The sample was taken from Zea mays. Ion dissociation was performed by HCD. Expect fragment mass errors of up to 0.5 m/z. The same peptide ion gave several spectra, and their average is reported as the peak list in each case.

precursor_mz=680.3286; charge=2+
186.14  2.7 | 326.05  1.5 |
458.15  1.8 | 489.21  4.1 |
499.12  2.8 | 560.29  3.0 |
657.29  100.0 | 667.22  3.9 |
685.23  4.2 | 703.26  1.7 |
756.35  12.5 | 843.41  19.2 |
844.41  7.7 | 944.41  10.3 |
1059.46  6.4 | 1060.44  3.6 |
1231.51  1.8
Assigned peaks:
560.29  y6
657.29  y7
756.35  y8
843.41  y9
944.41  y10
1059.46  y11
1231.51  y13
186.14  b3
703.26  b8
499.12  b6-H2O
685.23  b8-H2O
844.41  y9 M+1
1060.44  y11 M+1
Candidates:
1) GAGDDTSVPAAGSVR [secure, 99%]
Modifications: none
Formula: C54H90N18O23
Calculated mass: 1358.6426 Da
Matched intensity: 94%
Bond coverage: 8 of 14
Stretches of unproven order: G1-A2, A10-R15